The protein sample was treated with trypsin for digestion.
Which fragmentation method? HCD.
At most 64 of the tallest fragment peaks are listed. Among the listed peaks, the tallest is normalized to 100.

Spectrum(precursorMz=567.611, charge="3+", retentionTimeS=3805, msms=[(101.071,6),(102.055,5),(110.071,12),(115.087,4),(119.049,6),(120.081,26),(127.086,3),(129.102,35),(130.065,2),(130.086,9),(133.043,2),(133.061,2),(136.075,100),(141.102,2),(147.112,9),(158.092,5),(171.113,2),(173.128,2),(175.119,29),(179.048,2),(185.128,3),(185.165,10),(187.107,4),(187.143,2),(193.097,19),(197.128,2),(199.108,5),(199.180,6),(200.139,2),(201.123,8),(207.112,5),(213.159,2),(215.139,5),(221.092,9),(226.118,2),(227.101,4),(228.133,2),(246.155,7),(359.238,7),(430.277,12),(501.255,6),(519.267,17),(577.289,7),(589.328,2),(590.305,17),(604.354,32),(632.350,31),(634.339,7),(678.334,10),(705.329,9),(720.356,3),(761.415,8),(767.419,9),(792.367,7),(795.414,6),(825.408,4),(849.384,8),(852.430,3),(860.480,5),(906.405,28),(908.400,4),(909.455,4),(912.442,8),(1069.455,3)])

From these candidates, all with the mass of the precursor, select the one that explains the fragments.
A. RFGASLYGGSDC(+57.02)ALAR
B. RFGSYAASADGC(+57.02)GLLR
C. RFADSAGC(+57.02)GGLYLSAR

Option: A; peptide: RFGASLYGGSDC(+57.02)ALAR.

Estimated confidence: 99%
What each peak is:
175.119: y1
246.155: y2
359.238: y3
430.277: y4
590.305: y5
705.329: y6
792.367: y7
849.384: y8
906.405: y9
1069.455: y10
519.267: b5
632.350: b6
795.414: b7
852.430: b8
909.455: b9
158.092: y1-NH3
501.255: b5-H2O
604.354: a6
767.419: a7
173.128: internal-SL-CO
185.128: internal-AL
193.097: internal-YG-CO
201.123: internal-SL
221.092: internal-YG
120.081: F immonium
133.043: C(cam) immonium
136.075: Y immonium